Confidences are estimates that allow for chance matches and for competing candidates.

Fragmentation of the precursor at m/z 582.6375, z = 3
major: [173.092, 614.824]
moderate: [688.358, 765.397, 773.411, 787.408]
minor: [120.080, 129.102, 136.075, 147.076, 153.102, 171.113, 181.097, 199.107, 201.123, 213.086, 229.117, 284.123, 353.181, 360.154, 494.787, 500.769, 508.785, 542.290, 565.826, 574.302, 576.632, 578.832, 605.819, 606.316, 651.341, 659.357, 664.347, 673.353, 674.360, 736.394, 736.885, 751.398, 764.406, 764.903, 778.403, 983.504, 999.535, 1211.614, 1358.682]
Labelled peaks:
173.09 → y2
229.12 → b2
508.79 → b8 2+
614.82 → b10 2+
688.36 → b11 2+
736.89 → b12 2+
787.41 → b13 2+
353.18 → y4-H2O
999.54 → b8-NH3
1211.61 → b10-NH3
605.82 → b10-H2O 2+
606.32 → b10-NH3 2+
1358.68 → b11-NH3
778.40 → b13-H2O 2+
201.12 → a2
576.63 → precursor-H2O 3+
171.11 → PT-CO internal
181.10 → PT-H2O internal
199.11 → PT internal
213.09 → PD internal
360.15 → FPD internal
120.08 → imm(F)
Top hit: VEQRIRSFPDFPTPG (good, 90%)
Mods: none
Error: +0.6 ppm
Observed mass: 1744.891 Da

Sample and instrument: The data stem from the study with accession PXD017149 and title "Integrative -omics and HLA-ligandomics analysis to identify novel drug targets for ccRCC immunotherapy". The sample derives from Homo sapiens. Experimental condition: material: tumor tissue; clinical group: clear cell renal cell carcinoma; extract: HLA class II peptides (Tü39 and L243 immunoprecipitation). Digestion enzyme: none used. The instrument was LTQ Orbitrap, and the fragmentation method was HCD.